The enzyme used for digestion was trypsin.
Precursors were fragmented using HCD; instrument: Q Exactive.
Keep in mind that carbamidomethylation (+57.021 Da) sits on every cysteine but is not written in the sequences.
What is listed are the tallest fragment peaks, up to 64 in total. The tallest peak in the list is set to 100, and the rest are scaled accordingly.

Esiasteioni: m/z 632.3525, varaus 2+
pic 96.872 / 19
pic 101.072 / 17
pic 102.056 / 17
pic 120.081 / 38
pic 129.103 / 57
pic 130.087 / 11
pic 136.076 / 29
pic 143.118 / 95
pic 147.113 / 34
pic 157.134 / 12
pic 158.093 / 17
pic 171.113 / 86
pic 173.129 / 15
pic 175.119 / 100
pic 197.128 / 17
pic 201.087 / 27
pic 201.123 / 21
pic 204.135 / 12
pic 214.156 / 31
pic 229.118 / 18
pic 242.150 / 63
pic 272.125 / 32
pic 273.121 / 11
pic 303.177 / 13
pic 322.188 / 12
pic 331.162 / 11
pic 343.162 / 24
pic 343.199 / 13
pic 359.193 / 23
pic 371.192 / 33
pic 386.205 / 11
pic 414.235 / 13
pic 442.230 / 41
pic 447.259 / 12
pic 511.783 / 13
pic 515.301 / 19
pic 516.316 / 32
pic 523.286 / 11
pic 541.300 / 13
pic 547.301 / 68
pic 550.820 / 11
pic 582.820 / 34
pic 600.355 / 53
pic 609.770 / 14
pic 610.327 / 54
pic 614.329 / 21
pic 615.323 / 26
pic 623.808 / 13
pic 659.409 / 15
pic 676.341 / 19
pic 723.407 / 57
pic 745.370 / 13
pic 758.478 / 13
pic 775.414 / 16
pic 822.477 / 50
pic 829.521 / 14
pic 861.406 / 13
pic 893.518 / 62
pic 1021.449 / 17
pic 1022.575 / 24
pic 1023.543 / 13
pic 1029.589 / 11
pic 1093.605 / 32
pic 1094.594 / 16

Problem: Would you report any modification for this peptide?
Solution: Yes, it carries oxidation on M9.

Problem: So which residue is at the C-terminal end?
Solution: That is lysine (K).

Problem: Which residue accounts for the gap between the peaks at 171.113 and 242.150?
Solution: The gap comes to 71.037. The residue that fits is alanine (A), residue mass 71.037.

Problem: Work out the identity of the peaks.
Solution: y1 +K (147.113) | y4 +M(+15.99)TK (523.286) | y5 +S (610.327) | y6 +L (723.407) | y7 +V (822.477) | y8 +A (893.518) | y8++ (447.259) | y9++ +E (511.783) | y10 +A (1093.605) | y10++ (547.301) | y11++ +A (582.820) | b2 +VA (171.113) | b3 +A (242.150) | b4 +E (371.192) | b5 +A (442.230) | b6 +V (541.300) | y1-H2O (129.103) | y1-NH3 (130.087) | y6-CH4SO (659.409) | y7-CH4SO (758.478) | y8-CH4SO (829.521) | y10-CH4SO++ (515.301) | y11-CH4SO++ (550.820) | a2 (143.118) | a3 (214.156) | a4 (343.199) | a5 (414.235) | precursor-CH4SO++ (600.355) | int. LS-CO (173.129) | int. AE (201.087) | int. LS (201.123) | int. AAE (272.125) | int. AAEA (343.162) | E immonium (102.056)

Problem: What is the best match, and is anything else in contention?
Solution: VAAEAVLSM(+15.99)TKK 99%

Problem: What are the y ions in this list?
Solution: y1, y4, y5, y6, y7, y8, y9, y10 and y11.

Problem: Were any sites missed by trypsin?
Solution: 1 skipped, after K11.